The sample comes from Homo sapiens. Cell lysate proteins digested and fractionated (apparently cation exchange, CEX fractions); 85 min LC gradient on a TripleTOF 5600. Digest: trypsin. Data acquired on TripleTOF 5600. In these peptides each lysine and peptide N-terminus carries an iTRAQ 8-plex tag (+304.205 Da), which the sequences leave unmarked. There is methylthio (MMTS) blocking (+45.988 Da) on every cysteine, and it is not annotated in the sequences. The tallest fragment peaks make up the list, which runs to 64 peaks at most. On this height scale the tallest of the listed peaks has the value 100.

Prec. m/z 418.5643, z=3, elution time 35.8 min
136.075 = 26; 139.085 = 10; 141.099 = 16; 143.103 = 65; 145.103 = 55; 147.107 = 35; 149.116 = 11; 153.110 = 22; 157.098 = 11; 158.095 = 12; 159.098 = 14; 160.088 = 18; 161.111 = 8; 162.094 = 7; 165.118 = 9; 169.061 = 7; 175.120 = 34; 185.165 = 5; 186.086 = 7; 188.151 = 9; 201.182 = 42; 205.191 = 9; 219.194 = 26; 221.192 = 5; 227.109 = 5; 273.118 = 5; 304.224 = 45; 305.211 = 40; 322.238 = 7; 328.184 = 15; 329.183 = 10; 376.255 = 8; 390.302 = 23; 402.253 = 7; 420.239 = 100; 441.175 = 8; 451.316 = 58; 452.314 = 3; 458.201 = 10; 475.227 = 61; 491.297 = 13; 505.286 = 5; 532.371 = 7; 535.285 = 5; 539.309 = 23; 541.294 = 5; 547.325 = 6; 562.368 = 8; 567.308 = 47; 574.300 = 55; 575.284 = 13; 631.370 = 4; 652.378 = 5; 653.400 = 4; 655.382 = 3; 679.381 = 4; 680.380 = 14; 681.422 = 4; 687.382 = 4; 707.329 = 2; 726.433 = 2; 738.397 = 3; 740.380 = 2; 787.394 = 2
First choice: DFLVGQDR (0.95)
Modified residues: only the fixed ones
Error: -0.6 ppm
Explained intensity: 37%
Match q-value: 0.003
From protein: LRP chaperone MESD (MESD, Q14696)
Position in protein: 172-179
Protein's organism: Homo sapiens
Precursor neutral mass: 1252.671 Da
Labelled peaks:
  175.120 y1
  475.227 y4
  574.300 y5
  687.382 y6
  420.239 b1
  567.308 b2
  680.380 b3
  158.095 y1-NH3
  273.118 y2-NH3
  458.201 y4-NH3
  539.309 a2
  305.211 tag ion